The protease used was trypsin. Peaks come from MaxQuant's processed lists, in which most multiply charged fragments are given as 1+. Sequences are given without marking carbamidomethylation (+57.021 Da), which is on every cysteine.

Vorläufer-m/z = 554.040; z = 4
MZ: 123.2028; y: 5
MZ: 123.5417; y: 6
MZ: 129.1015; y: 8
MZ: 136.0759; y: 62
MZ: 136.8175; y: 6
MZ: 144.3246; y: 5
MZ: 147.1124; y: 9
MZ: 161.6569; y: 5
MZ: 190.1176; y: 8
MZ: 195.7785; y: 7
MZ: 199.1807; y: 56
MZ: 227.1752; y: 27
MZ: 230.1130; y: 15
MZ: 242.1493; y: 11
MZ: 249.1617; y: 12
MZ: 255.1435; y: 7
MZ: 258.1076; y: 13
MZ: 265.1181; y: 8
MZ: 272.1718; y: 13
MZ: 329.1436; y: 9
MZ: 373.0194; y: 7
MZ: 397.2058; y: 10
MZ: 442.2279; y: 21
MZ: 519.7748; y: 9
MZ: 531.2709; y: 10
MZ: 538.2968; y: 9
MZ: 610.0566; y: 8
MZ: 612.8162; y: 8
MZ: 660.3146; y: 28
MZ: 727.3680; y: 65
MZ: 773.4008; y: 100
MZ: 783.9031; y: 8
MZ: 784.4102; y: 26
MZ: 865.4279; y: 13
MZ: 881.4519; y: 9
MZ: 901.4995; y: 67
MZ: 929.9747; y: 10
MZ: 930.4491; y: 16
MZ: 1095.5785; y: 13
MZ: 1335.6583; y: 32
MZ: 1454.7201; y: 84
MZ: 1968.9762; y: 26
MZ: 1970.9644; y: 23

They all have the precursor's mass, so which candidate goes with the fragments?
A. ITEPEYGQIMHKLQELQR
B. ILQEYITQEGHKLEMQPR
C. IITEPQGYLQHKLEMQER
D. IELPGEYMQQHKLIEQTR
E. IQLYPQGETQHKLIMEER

Choice B (ILQEYITQEGHKLEMQPR). Matches (b and y ions) = 0 for A, 13 for B, 1 for C, 2 for D and 2 for E.

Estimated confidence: 0.99
Fragment annotation: 272.1718 y2, 531.2709 y4, 660.3146 y5, 773.4008 y6, 901.4995 y7, 519.7748 y8 2+, 1095.5785 y9, 612.8162 y10 2+, 727.3680 y12 2+, 783.9031 y13 2+, 865.4279 y14 2+, 929.9747 y15 2+, 227.1752 b2, 255.1435 y2-NH3, 1335.6583 y11-NH3, 1968.9762 y16-H2O, 199.1807 a2, 230.1130 internal TQ, 242.1493 internal LQ, 258.1076 internal QE, 136.0759 imm. Y